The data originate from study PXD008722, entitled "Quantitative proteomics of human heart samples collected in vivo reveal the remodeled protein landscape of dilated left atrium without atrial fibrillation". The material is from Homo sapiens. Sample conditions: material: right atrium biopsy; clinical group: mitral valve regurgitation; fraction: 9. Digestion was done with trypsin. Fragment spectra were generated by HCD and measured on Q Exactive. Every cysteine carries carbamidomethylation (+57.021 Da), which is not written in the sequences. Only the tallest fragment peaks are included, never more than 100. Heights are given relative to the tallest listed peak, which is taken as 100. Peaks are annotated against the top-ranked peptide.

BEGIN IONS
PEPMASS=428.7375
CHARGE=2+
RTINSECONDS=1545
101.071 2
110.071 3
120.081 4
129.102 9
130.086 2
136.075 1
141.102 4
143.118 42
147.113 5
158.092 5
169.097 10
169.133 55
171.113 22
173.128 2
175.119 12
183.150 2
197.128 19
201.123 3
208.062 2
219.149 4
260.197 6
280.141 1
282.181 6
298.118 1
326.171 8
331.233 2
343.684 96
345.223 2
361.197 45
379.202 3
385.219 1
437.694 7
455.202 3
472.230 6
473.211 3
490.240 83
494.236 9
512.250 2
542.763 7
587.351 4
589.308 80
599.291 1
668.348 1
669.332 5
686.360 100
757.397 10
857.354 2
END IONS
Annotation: y1 +R at 175.119 | y2 +W at 361.197 | y3 +E at 490.240 | y4 +V at 589.308 | y5 +P at 686.360 | y5++ at 343.684 | y6 +A at 757.397 | y6++ at 379.202 | b2 +VA at 171.113 | y1-NH3 at 158.092 | y3-H2O at 472.230 | y3-NH3 at 473.211 | y5-H2O at 668.348 | y5-NH3 at 669.332 | a2 at 143.118 | internal AP-CO at 141.102 | internal AP at 169.097 | internal PV-CO at 169.133 | internal PV at 197.128 | internal PVE at 326.171 | internal PVEW at 512.250
Putative peptide: VAPVEWR
Estimated probability: 99%
Alternatives: none
Modifications: none
Calculated mass: 855.4603 Da
Error: +0.2 ppm
Share of listed intensity explained: 87%
Backbone bonds with an ion: 6 of 6
From protein: Obscurin (OBSCN, Q5VST9)
Protein positions: 3476-3482
Organism: Homo sapiens
Order taken from the database: none